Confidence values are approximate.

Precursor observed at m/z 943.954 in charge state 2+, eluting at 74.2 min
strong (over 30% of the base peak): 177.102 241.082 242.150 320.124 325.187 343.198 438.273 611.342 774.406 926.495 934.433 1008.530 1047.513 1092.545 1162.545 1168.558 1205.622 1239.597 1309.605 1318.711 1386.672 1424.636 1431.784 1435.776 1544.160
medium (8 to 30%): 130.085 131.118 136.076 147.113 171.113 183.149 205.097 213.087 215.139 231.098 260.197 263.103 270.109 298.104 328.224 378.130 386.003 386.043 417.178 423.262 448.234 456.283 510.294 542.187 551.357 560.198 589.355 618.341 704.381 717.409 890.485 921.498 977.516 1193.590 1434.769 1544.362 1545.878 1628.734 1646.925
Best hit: AVNSEFAC[Carbamidomethyl]SGFVAVC[Carbamidomethyl]IR
Confidence: strong
Competing matches: none close
PTMs: carbamidomethylation on C8 and carbamidomethylation on C15
Theoretical neutral mass: 1885.8815 Da
Backbone bonds with an ion: 9 of 16
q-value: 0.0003
Measured neutral mass: 1885.893 Da
Order taken from the database: A1-V2, N3-E5, G10-F11, A13-V14, C15-R17
Fragment matches: 171.113 [b2], 448.234 [y3], 618.341 [y5], 717.409 [y6], 921.498 [y8], 1008.530 [y9], 1168.558 [y10], 1239.597 [y11], 1386.672 [y12]
Probable co-eluting peptide: IQTIIILDSSVDLESLK (2+), giving 147.113 [y1], 242.150 [b2], 260.197 [y2], 343.198 [b3], 456.283 [b4], 589.355 [y5], 704.381 [y6], 890.485 [y8], 977.516 [y9], 1092.545 [y10], 1205.622 [y11], 1318.711 [y12]

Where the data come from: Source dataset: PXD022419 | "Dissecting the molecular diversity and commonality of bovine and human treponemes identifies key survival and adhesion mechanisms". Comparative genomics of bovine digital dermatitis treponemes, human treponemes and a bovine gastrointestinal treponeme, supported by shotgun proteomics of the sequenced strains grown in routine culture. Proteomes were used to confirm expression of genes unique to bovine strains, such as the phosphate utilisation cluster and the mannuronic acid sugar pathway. Conditions of this sample: organism: Treponema phagedenis; material: cell pellet. The peptides come from proteins digested with trypsin. MS instrument: Q Exactive.